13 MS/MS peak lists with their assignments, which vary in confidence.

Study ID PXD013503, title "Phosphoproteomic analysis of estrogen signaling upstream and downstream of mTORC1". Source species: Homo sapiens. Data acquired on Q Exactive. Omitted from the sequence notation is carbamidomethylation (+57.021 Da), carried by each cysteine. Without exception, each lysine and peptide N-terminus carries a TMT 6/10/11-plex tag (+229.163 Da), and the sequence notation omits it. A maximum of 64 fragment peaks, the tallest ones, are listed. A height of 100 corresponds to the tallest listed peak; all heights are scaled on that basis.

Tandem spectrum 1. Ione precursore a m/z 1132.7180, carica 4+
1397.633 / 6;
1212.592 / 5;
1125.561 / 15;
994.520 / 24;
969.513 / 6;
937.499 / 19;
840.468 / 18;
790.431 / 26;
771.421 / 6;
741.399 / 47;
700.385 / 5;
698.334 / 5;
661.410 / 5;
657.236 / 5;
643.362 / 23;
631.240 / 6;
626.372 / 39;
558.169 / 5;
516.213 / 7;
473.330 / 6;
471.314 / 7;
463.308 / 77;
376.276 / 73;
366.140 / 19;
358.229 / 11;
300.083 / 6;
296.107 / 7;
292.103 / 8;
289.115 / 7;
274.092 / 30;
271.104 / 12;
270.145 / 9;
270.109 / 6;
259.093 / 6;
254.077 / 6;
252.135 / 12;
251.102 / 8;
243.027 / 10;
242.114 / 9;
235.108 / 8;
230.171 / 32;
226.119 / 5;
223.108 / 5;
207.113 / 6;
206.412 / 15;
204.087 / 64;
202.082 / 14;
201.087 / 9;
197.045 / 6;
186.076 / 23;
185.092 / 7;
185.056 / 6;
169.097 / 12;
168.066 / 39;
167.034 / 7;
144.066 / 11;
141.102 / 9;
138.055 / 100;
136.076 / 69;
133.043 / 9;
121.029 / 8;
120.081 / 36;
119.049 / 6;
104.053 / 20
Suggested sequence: unknown
Neutral mass: 4526.843 Da

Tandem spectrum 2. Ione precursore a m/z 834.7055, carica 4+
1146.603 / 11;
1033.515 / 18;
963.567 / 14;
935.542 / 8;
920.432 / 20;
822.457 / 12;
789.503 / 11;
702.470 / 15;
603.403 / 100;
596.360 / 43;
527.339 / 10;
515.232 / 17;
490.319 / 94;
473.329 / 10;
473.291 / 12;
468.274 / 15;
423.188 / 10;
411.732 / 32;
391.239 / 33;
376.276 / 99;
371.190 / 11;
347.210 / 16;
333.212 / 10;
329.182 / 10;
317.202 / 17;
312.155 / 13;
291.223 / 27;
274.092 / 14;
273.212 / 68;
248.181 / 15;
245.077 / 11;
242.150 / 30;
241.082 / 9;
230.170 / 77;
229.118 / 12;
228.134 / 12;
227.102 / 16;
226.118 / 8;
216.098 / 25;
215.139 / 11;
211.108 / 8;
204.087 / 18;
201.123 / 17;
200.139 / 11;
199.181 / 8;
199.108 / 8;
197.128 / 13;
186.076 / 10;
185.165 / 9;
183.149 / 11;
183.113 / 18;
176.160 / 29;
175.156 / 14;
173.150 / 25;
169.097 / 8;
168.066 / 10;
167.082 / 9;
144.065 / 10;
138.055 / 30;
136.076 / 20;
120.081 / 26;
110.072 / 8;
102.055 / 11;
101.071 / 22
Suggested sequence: no confident match
Neutral mass: 3334.793 Da

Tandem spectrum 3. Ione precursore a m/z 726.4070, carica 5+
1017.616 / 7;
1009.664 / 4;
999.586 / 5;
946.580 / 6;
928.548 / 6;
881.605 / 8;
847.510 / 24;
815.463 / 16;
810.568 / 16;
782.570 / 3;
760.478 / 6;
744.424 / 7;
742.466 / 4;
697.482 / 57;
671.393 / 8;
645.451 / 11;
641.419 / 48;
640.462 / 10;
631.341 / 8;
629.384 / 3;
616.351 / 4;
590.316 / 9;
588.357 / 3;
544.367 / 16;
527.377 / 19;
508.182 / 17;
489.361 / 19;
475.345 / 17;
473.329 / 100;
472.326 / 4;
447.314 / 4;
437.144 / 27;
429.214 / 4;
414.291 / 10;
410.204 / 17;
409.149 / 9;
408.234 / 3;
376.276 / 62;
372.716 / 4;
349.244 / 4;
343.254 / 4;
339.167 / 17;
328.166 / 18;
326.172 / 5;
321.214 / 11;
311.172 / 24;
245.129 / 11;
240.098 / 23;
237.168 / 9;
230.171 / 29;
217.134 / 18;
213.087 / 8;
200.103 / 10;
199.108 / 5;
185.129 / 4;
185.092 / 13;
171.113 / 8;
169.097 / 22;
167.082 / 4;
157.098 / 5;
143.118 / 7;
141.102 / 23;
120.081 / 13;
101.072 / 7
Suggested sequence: unknown
Neutral mass: 3626.999 Da

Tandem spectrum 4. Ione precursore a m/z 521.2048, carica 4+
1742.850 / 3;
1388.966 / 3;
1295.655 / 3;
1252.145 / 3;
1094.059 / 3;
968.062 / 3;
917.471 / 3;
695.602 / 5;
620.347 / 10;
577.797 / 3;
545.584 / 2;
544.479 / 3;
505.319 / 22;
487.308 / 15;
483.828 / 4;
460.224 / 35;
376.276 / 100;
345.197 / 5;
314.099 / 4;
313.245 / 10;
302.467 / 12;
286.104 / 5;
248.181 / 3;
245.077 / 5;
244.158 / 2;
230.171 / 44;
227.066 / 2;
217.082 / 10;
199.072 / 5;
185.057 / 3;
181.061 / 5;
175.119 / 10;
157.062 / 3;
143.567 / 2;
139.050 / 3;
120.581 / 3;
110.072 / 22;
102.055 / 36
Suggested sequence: no reliable match
Neutral mass: 2080.790 Da

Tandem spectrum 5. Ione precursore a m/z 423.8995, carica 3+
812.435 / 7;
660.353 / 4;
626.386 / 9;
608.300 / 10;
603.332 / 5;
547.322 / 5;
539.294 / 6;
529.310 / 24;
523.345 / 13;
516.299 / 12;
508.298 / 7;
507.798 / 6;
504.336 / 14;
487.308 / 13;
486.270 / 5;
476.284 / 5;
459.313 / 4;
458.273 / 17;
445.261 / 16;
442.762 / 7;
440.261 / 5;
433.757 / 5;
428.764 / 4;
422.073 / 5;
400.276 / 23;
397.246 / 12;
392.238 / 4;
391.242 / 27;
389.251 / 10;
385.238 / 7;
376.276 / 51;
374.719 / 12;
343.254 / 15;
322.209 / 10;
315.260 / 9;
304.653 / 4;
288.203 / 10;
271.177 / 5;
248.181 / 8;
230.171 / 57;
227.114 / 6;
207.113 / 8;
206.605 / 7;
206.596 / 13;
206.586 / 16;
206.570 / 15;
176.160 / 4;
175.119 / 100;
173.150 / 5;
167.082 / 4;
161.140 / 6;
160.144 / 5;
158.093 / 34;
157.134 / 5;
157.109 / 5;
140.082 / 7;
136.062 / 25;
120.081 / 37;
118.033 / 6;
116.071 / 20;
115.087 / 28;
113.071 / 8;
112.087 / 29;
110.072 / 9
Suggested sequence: LGSRAS[+79.9663]TLR, 90%; or LGS[+79.9663]RASTLR, 5%
Explained intensity: 47%
Neutral mass: 1268.677 Da
Explained peaks (best match):
112.087  imm R-NH3
157.109  y1-H2O
158.093  y1-NH3
175.119  y1
230.171  tag ion
271.177  y2-NH3
288.203  y2
315.260  a1
322.209  b4(2+)
343.254  b1
389.251  y3
391.242  p-H3PO4(3+)
392.238  b6-H3PO4(2+)
400.276  b2
442.762  b7-H3PO4(2+)
458.273  y4-H3PO4
459.313  a3
487.308  b3
529.310  y5-H3PO4
626.386  b4-NH3

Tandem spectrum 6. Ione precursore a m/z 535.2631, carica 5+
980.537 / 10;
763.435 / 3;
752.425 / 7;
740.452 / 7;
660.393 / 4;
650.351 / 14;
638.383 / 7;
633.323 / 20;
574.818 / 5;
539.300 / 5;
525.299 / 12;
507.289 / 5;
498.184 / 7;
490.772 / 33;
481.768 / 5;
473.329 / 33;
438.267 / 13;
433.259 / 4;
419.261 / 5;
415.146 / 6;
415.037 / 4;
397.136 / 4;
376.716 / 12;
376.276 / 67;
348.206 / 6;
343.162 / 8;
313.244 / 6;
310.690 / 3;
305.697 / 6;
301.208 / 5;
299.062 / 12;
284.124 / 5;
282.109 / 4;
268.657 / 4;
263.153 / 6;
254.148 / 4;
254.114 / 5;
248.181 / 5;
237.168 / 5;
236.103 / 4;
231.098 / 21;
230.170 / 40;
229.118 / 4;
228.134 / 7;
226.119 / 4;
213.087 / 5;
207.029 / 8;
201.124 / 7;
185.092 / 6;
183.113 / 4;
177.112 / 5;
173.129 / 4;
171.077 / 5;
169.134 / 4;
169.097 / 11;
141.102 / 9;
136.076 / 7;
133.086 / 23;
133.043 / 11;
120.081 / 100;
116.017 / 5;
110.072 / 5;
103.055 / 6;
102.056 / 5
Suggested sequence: unidentified
Neutral mass: 2671.279 Da

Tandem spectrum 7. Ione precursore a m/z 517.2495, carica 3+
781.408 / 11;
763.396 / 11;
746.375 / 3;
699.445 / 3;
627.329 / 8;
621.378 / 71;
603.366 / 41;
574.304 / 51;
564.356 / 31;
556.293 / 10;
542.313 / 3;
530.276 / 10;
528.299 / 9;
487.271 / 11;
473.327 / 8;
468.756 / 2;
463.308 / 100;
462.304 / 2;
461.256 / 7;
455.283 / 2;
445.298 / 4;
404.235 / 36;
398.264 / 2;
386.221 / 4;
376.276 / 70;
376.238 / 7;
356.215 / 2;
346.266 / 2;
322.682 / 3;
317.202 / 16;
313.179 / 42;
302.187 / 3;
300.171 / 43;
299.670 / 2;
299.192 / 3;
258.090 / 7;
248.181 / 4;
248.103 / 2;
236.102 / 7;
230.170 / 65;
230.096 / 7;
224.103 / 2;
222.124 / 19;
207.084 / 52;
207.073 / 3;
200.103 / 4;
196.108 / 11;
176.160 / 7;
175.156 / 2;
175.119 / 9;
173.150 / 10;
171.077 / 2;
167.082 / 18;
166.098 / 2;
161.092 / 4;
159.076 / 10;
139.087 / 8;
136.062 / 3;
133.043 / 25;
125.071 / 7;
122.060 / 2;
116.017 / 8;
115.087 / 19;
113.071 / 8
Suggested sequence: SSTS[+79.9663]PCGTSK, 85%; or SST[+79.9663]SPCGTSK, 10%
Explained intensity: 61%
Neutral mass: 1548.727 Da
Explained peaks (best match):
133.043  imm C(cam)
159.076  int GT
230.096  int PC-CO
230.170  tag ion
258.090  int PC
302.187  y4-H2O(2+)
317.202  b1
376.238  a2
376.276  y1
386.221  b2-H2O
404.235  b2
445.298  y2-H2O
463.308  y2
487.271  b3-H2O
564.356  y3
574.304  b4-H3PO4
603.366  y4-H2O
621.378  y4
763.396  y5-H2O
781.408  y5

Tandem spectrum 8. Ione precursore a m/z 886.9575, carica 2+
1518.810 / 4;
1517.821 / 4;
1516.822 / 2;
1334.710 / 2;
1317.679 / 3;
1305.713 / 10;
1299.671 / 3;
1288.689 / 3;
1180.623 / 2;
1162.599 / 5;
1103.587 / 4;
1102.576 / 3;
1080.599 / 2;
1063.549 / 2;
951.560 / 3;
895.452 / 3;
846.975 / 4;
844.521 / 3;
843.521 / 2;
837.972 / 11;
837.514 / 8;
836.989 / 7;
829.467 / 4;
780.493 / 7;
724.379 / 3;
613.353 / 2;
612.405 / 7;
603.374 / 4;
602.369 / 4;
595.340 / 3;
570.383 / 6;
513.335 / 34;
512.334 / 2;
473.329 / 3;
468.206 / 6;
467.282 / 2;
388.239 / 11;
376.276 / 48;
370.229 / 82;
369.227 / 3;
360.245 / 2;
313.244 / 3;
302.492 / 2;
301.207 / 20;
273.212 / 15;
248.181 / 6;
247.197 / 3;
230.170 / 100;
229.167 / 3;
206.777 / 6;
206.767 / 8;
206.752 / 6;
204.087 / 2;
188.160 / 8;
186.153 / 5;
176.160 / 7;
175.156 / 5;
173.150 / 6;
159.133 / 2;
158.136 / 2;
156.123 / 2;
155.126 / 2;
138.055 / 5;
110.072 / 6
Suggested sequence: AS[+79.9663]PQENGPAVHK, 99%
Explained intensity: 70%
Neutral mass: 1771.900 Da
Explained peaks:
110.072  imm H
230.170  tag ion
273.212  a1
301.207  b1
370.229  b2-H3PO4
376.276  y1
467.282  b3-H3PO4
468.206  b2
513.335  y2
595.340  b4-H3PO4
612.405  y3
724.379  b5-H3PO4
780.493  y5
837.514  y6
837.972  p-H3PO4(2+)
895.452  b7-H3PO4
951.560  y7
1080.599  y8
1162.599  b10-H3PO4
1288.689  y10-NH3
1299.671  b11-H3PO4
1305.713  y10

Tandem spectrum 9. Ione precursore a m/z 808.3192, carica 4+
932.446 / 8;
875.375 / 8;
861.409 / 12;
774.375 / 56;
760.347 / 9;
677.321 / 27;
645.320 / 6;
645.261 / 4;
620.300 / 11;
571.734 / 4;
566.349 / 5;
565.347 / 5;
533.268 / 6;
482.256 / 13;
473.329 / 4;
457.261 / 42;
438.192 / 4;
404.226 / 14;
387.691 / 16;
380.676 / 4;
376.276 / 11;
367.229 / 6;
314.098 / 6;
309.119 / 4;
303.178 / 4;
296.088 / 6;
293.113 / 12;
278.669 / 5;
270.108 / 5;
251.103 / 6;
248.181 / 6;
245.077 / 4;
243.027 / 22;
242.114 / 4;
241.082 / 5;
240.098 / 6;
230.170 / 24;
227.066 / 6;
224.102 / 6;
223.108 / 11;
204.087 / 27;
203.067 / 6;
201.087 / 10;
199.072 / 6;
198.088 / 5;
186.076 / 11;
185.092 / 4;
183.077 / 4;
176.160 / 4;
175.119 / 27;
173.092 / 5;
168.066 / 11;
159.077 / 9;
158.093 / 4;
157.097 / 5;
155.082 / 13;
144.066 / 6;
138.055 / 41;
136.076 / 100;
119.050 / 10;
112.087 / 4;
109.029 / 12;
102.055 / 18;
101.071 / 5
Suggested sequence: unassigned
Neutral mass: 3229.248 Da

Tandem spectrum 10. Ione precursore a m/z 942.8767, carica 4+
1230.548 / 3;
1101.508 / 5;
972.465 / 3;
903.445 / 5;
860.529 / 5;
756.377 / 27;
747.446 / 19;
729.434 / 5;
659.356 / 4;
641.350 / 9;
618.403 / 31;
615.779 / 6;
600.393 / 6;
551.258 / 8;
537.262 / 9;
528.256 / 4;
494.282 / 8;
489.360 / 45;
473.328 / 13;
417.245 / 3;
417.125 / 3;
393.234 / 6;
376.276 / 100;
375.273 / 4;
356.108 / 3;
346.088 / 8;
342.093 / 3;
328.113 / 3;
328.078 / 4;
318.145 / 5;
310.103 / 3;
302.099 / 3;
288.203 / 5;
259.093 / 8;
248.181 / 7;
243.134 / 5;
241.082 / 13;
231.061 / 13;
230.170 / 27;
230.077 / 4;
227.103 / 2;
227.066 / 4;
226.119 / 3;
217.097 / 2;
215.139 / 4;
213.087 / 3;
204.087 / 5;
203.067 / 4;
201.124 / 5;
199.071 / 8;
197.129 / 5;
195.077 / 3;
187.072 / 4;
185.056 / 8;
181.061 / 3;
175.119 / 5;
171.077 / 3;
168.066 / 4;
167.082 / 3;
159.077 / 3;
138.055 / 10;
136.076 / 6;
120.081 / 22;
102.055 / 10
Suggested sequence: YTFDFS[+79.9663]EEEDDDADDDDDDNNDLEELK picked at isotope +2, 90%
Explained intensity: 72%
Neutral mass: 3767.478 Da (M+2 peak)
Explained peaks:
102.055  imm E
120.081  imm F
136.076  imm Y
159.077  int DA-CO
187.072  int DA
203.067  int DD-CO
215.139  int LE-CO
230.077  int DN
230.170  tag ion
231.061  int DD
241.082  int EE-H2O
243.134  int LE
259.093  int EE
302.099  int DDA
346.088  int DDD
376.276  y1
393.234  b1
417.125  int DDDA
489.360  y2
494.282  b2
600.393  y3-H2O
618.403  y3
641.350  b3
729.434  y4-H2O
747.446  y4
756.377  b4
860.529  y5
903.445  b5
972.465  b6-H3PO4
1101.508  b7-H3PO4
1230.548  b8-H3PO4

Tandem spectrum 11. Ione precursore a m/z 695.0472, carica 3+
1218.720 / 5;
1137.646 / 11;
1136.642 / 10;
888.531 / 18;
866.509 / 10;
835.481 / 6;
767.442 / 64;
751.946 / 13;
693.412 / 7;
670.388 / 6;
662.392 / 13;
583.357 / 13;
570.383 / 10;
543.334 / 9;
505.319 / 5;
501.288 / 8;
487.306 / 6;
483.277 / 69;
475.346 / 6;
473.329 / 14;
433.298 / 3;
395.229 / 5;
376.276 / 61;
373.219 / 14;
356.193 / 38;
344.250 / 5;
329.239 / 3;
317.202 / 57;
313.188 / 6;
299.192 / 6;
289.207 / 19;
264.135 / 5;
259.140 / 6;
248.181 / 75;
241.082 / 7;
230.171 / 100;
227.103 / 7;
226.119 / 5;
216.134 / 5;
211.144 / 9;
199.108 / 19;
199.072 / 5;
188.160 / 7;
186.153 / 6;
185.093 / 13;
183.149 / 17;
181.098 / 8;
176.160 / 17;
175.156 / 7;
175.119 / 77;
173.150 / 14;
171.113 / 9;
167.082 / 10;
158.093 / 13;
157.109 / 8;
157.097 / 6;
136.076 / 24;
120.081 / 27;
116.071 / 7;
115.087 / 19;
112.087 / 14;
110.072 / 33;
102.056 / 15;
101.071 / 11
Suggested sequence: SPS[+79.9663]PLRGNVVPSPLPTR, 95%
Explained intensity: 45%
Neutral mass: 2082.120 Da
Explained peaks:
112.087  imm R-NH3
157.109  y1-H2O
158.093  y1-NH3
175.119  y1
230.171  tag ion
259.140  y2-NH3
289.207  a1
313.188  int NVV
317.202  b1
356.193  y3-NH3
373.219  y3
395.229  int PSPL
583.357  y5
662.392  p-H3PO4(3+)
670.388  y6
693.412  b5-H3PO4
751.946  y14(2+)
767.442  y7
866.509  y8
1136.642  y11
1137.646  y11 M+1
1218.720  b10-H3PO4

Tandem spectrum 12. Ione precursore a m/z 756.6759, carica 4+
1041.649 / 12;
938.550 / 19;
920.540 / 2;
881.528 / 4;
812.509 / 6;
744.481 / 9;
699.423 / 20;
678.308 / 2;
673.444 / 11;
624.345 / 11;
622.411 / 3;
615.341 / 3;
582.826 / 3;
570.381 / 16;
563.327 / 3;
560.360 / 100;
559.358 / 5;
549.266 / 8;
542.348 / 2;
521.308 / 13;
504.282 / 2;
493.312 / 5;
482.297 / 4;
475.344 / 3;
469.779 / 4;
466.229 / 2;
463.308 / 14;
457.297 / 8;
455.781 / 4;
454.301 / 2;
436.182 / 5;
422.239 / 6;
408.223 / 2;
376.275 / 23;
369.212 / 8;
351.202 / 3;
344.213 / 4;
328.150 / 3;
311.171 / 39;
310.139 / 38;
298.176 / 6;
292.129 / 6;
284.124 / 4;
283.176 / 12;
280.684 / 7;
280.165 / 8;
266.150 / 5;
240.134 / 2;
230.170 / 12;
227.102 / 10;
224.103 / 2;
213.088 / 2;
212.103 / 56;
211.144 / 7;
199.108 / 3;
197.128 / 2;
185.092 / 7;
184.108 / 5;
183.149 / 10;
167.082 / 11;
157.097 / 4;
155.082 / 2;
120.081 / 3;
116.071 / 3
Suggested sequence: NLLEIS[+79.9663]GPETVPLPNVPSIALPSK, 95%
Explained intensity: 82%
Neutral mass: 3022.674 Da
Explained peaks:
155.082  int GP
157.097  int PS-CO
167.082  int PS-H2O
183.149  int PL-CO
184.108  int PN-CO
185.092  int PS
197.128  int VP
199.108  int PE-CO
211.144  int PL
212.103  int PN
227.102  int PE
230.170  tag ion
280.165  int TVP-H2O
280.684  y3(2+)
284.124  int GPE
298.176  int TVP
310.139  int PET-H2O
311.171  int PNV
328.150  int PET
344.213  b1
369.212  int PSIA
376.275  y1
408.223  int PNVP
422.239  int PLPN
457.297  b2
463.308  y2
482.297  int PSIAL
521.308  int PLPNV
542.348  y3-H2O
560.360  y3
570.381  b3
673.444  y4
699.423  b4
744.481  y5
812.509  b5
938.550  b7-H3PO4
1041.649  y8

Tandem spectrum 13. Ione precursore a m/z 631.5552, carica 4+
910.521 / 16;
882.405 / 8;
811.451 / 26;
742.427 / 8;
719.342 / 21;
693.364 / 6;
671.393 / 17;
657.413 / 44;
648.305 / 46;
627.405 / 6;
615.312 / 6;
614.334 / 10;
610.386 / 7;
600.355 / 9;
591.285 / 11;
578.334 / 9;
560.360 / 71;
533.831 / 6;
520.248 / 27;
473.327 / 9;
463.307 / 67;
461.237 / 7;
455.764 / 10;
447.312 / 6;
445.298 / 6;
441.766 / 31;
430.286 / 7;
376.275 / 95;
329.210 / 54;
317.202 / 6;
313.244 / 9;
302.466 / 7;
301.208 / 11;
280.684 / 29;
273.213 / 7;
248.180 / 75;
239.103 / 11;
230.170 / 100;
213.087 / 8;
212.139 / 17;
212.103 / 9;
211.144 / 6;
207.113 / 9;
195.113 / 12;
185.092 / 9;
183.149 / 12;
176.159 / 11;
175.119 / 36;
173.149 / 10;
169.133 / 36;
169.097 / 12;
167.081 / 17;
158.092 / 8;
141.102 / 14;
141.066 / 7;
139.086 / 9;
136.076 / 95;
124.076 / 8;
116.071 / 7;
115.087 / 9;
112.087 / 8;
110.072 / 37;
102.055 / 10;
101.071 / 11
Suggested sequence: no peptide assigned
Neutral mass: 2522.192 Da